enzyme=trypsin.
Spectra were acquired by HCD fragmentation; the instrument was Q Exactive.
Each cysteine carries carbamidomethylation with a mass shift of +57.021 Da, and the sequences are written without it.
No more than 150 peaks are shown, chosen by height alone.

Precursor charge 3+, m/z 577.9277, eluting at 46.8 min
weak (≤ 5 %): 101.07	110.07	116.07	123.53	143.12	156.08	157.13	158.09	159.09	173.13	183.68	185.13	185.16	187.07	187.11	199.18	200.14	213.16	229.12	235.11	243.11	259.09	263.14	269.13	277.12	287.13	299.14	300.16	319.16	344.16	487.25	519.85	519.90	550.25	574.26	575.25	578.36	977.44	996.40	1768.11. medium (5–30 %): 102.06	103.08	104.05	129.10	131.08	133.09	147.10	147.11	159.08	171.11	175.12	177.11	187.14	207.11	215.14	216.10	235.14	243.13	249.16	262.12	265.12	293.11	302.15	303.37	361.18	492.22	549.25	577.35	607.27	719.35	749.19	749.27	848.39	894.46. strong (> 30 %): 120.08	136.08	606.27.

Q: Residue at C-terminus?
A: R, arginine.

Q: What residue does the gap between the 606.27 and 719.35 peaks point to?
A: The peaks are 113.08 apart, matching leucine or isoleucine (L/I) with residue mass 113.08.

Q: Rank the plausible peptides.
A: SAFNTAYEELGGMGER
Conf.: secure, 99%

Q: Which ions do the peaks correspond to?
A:
y1	175.12
y3	361.18
y4	492.22
y5	549.25
y6	606.27
y7	719.35
y8	848.39
y9	977.44
b2	159.08
y1-17	158.09
y2-17	287.13
y3-17	344.16
b6-18	574.26
b6-17	575.25
b9-17	996.40
a2	131.08
int. LG-28	143.12
int. LG	171.11
int. GE	187.07
int. AY-28	207.11
int. EL-28	215.14
int. NT	216.10
int. AY	235.11
int. EL	243.13
int. EE	259.09
int. FN	262.12
int. YE-28	265.12
int. YE	293.11
int. ELG	300.16
imm(E)	102.06
imm(M)	104.05
imm(F)	120.08
imm(Y)	136.08
y5+i	550.25
y6+i	607.27

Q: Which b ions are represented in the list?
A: b2.